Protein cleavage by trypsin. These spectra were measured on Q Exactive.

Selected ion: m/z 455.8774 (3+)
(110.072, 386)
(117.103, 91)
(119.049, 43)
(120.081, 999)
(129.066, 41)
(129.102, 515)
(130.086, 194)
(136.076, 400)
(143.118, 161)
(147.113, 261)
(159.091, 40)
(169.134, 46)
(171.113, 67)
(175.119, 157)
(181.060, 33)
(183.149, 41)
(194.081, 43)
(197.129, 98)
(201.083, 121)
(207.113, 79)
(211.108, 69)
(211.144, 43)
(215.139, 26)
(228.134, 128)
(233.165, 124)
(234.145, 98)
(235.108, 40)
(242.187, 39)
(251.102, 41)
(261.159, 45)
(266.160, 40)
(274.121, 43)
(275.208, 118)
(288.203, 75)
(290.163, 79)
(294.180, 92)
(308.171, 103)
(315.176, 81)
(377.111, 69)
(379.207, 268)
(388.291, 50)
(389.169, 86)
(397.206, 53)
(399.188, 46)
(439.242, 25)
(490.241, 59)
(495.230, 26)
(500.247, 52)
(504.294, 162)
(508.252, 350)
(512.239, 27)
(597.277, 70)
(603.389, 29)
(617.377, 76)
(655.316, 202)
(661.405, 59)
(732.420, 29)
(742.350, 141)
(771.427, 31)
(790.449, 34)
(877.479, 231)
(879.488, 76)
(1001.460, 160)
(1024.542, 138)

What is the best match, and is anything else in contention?
HKNDESFEGFR, high

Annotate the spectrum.
F immonium 120.081, H immonium 110.072, y4+ 508.252, y3+ 379.207, y5+ 655.316, y1+ 175.119, y6+ 742.350, y4-H2O+ 490.241, b2+ 266.160, b4+ 495.230
Likely co-fragmented peptide: VQLFSEC[+57.0215]LIKK [z=3] - y1+ 147.113, b2+ 228.134, y2+ 275.208, y3+ 388.291, y5+ 661.405, y6+ 790.449, y7+ 877.479, y8+ 1024.542